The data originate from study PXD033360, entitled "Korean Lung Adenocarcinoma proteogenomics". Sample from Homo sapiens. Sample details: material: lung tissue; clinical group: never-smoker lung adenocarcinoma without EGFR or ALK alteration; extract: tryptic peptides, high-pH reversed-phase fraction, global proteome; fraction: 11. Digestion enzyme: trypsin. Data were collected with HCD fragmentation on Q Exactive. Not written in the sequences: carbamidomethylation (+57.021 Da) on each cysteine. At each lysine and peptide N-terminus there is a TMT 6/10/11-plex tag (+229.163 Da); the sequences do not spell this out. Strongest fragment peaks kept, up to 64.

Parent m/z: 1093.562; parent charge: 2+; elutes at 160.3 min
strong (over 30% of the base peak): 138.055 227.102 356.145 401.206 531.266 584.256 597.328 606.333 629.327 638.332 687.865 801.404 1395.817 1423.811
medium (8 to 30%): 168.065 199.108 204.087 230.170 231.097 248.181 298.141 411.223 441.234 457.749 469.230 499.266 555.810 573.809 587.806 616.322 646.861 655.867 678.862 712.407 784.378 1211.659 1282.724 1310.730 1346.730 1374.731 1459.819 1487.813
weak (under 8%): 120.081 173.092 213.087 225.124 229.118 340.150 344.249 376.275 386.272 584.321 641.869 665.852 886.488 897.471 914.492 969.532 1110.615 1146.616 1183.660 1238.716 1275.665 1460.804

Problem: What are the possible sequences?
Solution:
- RGNEDIM[Oxidation]ITVIPEEIDP	firm, 99%

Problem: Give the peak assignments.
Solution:
y2-18 213.087
tag ion 230.170
y2 231.097
internal PEE 356.145
b1 386.272
internal IPEE 469.230
y5-18 584.256
b8^2+ 587.806
b9-18^2+ 629.327
b9^2+ 638.332
b10-18^2+ 678.862
b10^2+ 687.865
b5-17 784.378
b5 801.404
b6-17 897.471
b6 914.492
b8-64 1110.615
b9-64 1211.659
b9 1275.665
b10-64 1310.730
a10 1346.730
b10 1374.731
b11-64 1423.811
a11 1459.819
b11 1487.813

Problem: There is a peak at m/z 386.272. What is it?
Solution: mz=386.272; ion=b1; description=the first residue (R), charge 1+

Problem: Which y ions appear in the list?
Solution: y2.